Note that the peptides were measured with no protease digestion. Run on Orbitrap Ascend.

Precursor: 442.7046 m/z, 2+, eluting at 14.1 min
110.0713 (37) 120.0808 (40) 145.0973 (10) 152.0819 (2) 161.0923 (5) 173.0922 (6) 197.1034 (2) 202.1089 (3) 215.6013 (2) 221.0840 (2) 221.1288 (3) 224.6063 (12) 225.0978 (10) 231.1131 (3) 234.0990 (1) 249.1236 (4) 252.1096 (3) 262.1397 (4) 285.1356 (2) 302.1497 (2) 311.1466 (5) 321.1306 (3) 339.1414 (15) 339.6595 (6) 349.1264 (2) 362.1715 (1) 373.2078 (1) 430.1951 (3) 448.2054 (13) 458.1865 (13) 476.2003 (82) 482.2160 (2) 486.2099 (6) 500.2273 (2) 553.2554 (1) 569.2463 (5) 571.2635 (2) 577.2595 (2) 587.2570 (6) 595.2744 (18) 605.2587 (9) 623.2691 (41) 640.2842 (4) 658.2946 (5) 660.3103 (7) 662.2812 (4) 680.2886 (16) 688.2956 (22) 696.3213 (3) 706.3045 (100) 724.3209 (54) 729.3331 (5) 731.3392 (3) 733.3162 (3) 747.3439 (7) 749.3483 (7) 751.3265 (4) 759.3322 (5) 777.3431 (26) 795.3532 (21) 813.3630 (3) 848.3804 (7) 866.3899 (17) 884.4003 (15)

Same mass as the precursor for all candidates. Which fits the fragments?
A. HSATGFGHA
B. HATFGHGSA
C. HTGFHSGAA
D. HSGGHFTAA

Option: D; peptide: HSGGHFTAA. b and y ions matched in the spectrum: 5 for A, 2 for B, 4 for C and 11 for D.

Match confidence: confident
Annotated peaks: 706.30 [b7-H2O] | 476.20 [b5] | 724.32 [b7] | 623.27 [b6] | 120.08 [imm(F)] | 110.07 [imm(H)] | 777.34 [b8-H2O] | 795.35 [b8] | 595.27 [a6] | 884.40 [prec] | 339.14 [b4] | 448.21 [a5] | 458.19 [b5-H2O] | 225.10 [b2] | 145.10 [int(TA-CO)] | 605.26 [b6-H2O] | 747.34 [y8] | 660.31 [y7] | 173.09 [int(TA)] | 729.33 [y8-H2O] | 311.15 [a4] | 161.09 [y2] | 249.12 [int(FT)] | 262.14 [y3] | 321.13 [b4-H2O] | 221.13 [int(FT-CO)] | 231.11 [int(FT-H2O)] | 252.11 [int(GGH)] | 696.32 [a7] | 302.15 [y6++] | 197.10 [a2] | 285.14 [int(HF)]